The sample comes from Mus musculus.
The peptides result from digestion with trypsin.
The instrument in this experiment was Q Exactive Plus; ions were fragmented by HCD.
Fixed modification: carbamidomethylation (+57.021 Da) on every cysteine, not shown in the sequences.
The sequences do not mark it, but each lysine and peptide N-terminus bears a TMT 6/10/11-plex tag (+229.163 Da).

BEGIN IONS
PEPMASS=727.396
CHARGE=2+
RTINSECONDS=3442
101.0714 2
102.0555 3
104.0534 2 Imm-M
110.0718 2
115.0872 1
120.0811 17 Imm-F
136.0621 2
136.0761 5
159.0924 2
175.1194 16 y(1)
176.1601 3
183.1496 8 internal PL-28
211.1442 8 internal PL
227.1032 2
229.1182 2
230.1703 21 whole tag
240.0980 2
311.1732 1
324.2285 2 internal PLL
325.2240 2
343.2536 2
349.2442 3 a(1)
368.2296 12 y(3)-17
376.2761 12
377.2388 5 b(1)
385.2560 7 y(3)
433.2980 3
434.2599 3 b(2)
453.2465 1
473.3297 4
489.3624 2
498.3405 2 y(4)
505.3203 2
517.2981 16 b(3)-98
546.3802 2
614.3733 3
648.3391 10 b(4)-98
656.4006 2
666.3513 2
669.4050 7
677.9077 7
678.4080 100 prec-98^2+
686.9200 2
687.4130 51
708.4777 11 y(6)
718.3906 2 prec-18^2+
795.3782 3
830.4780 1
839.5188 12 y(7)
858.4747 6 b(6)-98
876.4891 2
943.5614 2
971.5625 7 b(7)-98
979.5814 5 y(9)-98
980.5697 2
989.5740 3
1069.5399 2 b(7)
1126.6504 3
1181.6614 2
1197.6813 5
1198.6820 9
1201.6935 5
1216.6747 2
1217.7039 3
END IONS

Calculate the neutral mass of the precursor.
First m/z − 1.00728, then × 2: 1452.777 Da.

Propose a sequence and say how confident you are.
* FGT(+79.97)MPLLPIR	very high, 99%

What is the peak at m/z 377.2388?
Peak at m/z 377.2388, assigned b(1): the first residue (F), charge 1+.

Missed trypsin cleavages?
It has none.